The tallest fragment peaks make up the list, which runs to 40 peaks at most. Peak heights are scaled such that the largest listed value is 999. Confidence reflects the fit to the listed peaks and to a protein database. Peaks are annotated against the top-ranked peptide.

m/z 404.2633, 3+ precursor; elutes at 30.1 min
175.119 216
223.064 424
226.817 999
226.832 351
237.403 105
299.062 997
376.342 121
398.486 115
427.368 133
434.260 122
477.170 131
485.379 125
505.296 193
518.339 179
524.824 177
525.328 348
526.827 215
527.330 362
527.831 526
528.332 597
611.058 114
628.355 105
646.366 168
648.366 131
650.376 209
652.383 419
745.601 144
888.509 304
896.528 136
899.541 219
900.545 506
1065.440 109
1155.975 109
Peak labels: none
Assignment: unassigned
Measured neutral mass: 1209.768 Da

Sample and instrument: Sample species: Bdellovibrio bacteriovorus HD100. Sample conditions: strain: HD100 and K-12 MG1655; material: cell pellet; genotype: wild type; medium: Ca/HEPES buffer. Protease: trypsin. The instrument used was Orbitrap Fusion Lumos.